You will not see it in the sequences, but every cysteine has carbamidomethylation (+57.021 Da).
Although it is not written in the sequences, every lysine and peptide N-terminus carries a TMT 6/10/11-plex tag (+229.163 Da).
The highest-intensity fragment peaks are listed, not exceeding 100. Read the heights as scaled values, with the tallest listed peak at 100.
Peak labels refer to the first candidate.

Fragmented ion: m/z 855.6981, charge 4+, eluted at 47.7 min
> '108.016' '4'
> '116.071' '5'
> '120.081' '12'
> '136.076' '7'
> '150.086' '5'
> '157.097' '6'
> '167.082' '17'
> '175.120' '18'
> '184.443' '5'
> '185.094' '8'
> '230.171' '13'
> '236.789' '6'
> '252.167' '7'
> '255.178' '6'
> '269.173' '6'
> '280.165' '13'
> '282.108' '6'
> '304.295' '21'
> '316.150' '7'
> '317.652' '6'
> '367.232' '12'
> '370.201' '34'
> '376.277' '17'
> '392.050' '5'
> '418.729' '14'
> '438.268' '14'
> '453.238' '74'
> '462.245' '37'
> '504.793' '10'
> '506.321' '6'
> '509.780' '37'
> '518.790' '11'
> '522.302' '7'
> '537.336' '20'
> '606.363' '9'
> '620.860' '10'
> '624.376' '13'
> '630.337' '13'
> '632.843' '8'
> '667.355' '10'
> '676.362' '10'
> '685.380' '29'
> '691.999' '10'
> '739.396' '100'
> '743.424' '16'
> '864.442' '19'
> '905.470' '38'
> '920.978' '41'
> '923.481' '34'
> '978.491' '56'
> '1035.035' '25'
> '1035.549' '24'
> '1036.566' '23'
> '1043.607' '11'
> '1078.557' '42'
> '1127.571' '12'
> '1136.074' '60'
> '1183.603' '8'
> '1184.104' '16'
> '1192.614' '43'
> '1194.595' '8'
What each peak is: 175.120 y1; 630.337 y5; 743.424 y6; 620.860 y10²⁺; 685.380 y11²⁺; 864.442 y14²⁺; 920.978 y15²⁺; 978.491 y16²⁺; 1035.035 y17²⁺; 1078.557 y18²⁺; 1136.074 y19²⁺; 1192.614 y20²⁺; 367.232 b1; 438.268 b2; 537.336 b3; 269.173 b3²⁺; 624.376 b4; 739.396 b5; 370.201 b5²⁺; 418.729 b6²⁺; 923.481 b7; 462.245 b7²⁺; 1036.566 b8; 518.790 b8²⁺; 632.843 b10²⁺; 676.362 b11²⁺; 1127.571 y19-NH3²⁺; 1183.603 y20-H2O²⁺; 1184.104 y20-NH3²⁺; 606.363 b4-H2O; 905.470 b7-H2O; 453.238 b7-H2O²⁺; 509.780 b8-H2O²⁺; 667.355 b11-H2O²⁺; 157.097 PS-CO internal; 167.082 PS-H2O internal; 185.094 PS internal; 316.150 LDS internal; 230.171 cleaved tag
Possible peptides:
- HAVSDPSILDSLDLNEDEREVLINNINR, probability 0.99
Modifications: only the fixed ones
Formula: C142[13C]4H240N41[15N]O52
Mass error: +3.0 ppm
Explained intensity: 83%
Backbone bonds with an ion: 19 of 27
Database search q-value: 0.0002
Protein match: Eukaryotic translation initiation factor 2 subunit 1 (Eif2s1, P68101)
Organism: Rattus norvegicus
Observed mass: 3418.763 Da
Order taken from the database: N15-D17, R19-L22, N24-N27

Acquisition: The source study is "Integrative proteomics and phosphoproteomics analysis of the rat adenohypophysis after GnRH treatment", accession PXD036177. The material is from Rattus norvegicus. Sample details: material: adenohypophysis; multiplexed conditions: negative control and GnRH (gonadorelin) treated. Proteolysis: trypsin. Instrument = Q Exactive HF; fragmentation = HCD.